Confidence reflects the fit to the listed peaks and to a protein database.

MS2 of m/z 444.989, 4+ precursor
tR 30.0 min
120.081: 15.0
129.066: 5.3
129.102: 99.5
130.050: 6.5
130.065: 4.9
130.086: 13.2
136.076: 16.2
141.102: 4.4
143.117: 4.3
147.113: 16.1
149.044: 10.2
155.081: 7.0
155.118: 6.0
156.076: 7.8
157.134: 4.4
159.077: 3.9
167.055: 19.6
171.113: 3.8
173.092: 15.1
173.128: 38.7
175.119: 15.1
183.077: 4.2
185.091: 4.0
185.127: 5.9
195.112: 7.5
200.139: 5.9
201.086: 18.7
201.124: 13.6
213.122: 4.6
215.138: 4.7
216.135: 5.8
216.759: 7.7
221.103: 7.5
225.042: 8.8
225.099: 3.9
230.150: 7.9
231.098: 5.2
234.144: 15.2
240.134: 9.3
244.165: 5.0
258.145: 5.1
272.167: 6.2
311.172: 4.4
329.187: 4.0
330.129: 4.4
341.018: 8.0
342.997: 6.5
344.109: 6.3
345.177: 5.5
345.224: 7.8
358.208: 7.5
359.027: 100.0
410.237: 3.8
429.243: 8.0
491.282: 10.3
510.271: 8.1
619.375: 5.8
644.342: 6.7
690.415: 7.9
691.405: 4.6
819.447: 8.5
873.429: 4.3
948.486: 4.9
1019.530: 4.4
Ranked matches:
  TKQAESLAEEAKKESK [0.99]
Modifications: none | Molecular formula: C74H129N21O29 | Monoisotopic mass: 1775.9265 Da | Observed mass: 1775.927 Da | Residues whose order the peaks leave open: T1-K2, E5-L7, K13-E14
Identified fragments: 129.102 (y1-18), 130.086 (y1-17), 147.113 (y1), 173.092 (y3-18^2), 213.122 (b2-17), 216.135 (y2-18), 230.150 (b2), 234.144 (y2), 330.129 (int(AEE)), 345.177 (y3-18), 358.208 (b3), 410.237 (y7^2), 429.243 (b4), 491.282 (y4), 510.271 (y9^2), 619.375 (y5), 690.415 (y6), 819.447 (y7), 948.486 (y8), 1019.530 (y9)

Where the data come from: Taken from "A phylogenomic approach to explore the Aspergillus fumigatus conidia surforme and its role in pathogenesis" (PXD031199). Sample details: material: conidial surface peptides (trypsin shaving); medium: potato dextrose agar. The sample was digested using trypsin. Spectra from Q Exactive HF.